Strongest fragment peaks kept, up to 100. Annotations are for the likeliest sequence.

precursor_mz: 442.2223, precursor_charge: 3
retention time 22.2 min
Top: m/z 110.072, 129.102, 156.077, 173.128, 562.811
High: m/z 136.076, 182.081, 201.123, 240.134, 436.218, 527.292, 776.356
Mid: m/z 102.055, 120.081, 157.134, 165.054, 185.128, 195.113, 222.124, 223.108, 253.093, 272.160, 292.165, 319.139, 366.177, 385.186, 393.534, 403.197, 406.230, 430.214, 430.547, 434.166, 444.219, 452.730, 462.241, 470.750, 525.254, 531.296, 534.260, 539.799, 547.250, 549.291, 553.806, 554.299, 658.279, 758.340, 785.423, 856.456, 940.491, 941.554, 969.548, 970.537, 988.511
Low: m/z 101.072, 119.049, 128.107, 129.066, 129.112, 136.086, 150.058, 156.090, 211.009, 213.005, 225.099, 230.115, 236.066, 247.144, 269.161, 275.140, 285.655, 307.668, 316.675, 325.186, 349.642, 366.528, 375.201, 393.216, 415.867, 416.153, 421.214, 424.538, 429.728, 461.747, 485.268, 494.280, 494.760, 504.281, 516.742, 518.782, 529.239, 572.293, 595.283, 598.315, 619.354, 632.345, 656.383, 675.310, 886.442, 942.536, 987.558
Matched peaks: 182.081 y1+ +Y | 319.139 y2+ +H | 434.166 y3+ +D | 547.250 y4+ +I | 675.310 y5+ +Q | 776.356 y6+ +T | 452.730 y7++ +K | 534.260 y8++ +Y | 572.293 b9++ | 416.153 y3-H2O+ | 529.239 y4-H2O+ | 658.279 y5-NH3+ | 758.340 y6-H2O+ | 886.442 y7-H2O+ | 444.219 y7-NH3++ | 525.254 y8-H2O++ | 240.134 b2-H2O+ | 403.197 b3-H2O+ | 531.296 b4-H2O+ | 632.345 b5-H2O+ | 316.675 b5-H2O++ | 988.511 b8-H2O+ | 494.760 b8-H2O++ | 102.055 a1+ | 393.216 a3+ | 436.218 precursor-H2O+++ | 366.177 internal-IDH | 101.072 imm. Q | 110.072 imm. H | 136.076 imm. Y
Top candidate: EKYKTQIDHY - almost certain, 99%
Modifications: none; Intensity explained: 31%; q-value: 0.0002; Precursor neutral mass: 1323.645 Da

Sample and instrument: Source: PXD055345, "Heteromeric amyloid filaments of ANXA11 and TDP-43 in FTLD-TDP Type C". Source species: Homo sapiens. Experimental condition: material: prefrontal cortex, sarkosyl-insoluble filament extract; clinical group: FTLD-TDP type C; extract: sarkosyl-insoluble, chymotrypsin digest; fraction: 4. enzyme=chymotrypsin. MS instrument: Q Exactive Plus | fragmentation: HCD.